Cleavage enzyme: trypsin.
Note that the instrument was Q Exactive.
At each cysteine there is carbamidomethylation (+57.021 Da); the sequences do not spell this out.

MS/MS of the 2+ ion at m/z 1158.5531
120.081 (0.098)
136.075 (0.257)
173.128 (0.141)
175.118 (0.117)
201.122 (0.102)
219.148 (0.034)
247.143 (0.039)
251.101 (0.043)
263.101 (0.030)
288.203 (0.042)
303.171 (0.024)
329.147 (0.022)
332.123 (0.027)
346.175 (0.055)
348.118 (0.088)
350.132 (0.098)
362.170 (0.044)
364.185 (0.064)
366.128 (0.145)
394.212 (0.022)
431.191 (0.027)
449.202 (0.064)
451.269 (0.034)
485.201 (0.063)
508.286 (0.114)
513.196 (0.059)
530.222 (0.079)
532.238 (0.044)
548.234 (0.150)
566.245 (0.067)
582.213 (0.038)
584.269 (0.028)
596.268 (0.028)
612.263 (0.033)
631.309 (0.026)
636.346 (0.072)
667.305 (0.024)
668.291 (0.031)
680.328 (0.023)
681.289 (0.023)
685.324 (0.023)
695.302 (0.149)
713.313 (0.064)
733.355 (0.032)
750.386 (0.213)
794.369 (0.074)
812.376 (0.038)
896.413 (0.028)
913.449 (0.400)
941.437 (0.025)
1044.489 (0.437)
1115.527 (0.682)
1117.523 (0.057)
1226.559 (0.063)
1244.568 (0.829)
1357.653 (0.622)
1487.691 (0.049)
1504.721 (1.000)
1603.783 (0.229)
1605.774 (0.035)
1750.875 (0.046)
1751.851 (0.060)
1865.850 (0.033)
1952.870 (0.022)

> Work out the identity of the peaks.
120.081  immonium F
136.075  immonium Y
173.128  a2
175.118  y1
201.122  b2
219.148  internal FV-CO
247.143  internal FV
251.101  internal YS
263.101  internal DF
288.203  y2
332.123  internal SDF-H2O
346.175  b3-H2O
348.118  internal YSD-H2O
350.132  internal SDF
362.170  internal DFV
364.185  b3
366.128  internal YSD
394.212  internal FVF
449.202  internal SDFV
451.269  y3
508.286  y4
513.196  internal YSDF
548.234  b5-H2O
566.245  b5
636.346  y5
695.302  b6-H2O
713.313  b6
733.355  y6-NH3
750.386  y6
794.369  b7-H2O
812.376  b7
896.413  y7-NH3
913.449  y7
941.437  b8-H2O
1044.489  y8
1115.527  y9
1226.559  y10-H2O
1244.568  y10
1357.653  y11
1487.691  y12-NH3
1504.721  y12
1603.783  y13
1865.850  b16

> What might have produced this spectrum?
SIYSDFVFLEAMYNQGYIR (0.99)

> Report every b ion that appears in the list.
b2, b3, b5, b6, b7 and b16.

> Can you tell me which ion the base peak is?
Ion: y12. m/z: 1504.721. Corresponds to the last 12 residues (FLEAMYNQGYIR), charge 1+.

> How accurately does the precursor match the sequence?
The m/z calculates to 1158.5539, so the error is -0.7 ppm.

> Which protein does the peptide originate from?
NADH dehydrogenase [ubiquinone] 1 alpha subcomplex subunit 10, mitochondrial (Ndufa10, Q99LC3), residues 162 to 180.